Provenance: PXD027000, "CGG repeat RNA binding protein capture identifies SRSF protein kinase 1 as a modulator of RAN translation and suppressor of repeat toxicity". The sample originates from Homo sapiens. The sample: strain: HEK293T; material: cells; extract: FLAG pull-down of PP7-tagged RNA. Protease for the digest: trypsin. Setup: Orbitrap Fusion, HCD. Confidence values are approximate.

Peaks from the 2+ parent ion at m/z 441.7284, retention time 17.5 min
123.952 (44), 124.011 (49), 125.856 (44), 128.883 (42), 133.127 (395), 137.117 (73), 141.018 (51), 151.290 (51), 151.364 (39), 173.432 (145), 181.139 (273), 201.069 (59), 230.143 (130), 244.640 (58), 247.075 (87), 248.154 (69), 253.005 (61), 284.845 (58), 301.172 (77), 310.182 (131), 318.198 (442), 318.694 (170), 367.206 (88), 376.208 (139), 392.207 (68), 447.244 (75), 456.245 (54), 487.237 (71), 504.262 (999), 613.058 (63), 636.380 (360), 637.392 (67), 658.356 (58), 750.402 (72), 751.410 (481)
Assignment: MDK[Label:2H(4)]GEHR[Label:13C(6)]
Chance of being right: 99%
Modified residues: a SILAC label on K3 and a heavy SILAC label on R7; Formula: C28[13C]6H53[2H]4N13O12S; Precursor mass error: -0.0 ppm; Explained intensity: 67%; Bond coverage: 6 of 6; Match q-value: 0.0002; Protein match: RNA-binding protein EWS (EWSR1, Q01844); Taxon: Homo sapiens; Precursor neutral mass: 881.442 Da; Stretches of unproven order: none
Interpreted peaks: y4 at 504.262 | y6 at 751.410 | y2 at 318.198 | y5 at 636.380 | y1 at 181.139 | y5++ at 318.694 | y6++ at 376.208 | y5-NH3++ at 310.182 | y6-H2O++ at 367.206 | b2 at 247.075 | y2-NH3 at 301.172 | y3 at 447.244 | y4-NH3 at 487.237 | internal DK[Label:2H(4)] at 248.154